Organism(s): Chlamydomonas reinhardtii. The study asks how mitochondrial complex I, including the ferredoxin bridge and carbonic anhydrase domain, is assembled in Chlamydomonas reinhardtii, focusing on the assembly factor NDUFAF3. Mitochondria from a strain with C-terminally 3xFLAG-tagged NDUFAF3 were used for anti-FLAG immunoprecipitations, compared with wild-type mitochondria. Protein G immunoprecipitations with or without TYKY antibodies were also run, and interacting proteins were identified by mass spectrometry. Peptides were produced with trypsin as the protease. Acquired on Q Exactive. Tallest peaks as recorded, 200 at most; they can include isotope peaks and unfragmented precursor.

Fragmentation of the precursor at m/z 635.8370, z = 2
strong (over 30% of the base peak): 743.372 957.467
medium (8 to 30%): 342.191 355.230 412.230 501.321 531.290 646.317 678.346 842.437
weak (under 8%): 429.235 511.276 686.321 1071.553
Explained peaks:
m/z 429.235: b4
m/z 531.290: y4
m/z 646.317: y5
m/z 743.372: y6
m/z 842.437: y7
m/z 957.467: y8
Match: SLLDVPDNLER
Confidence: very strong, 99%
Could also be: none close
Calculated mass: 1269.6565 Da
Precursor mass error: +2.3 ppm
Explained intensity: 73%
Species: Chlamydomonas reinhardtii
Neutral mass: 1269.659 Da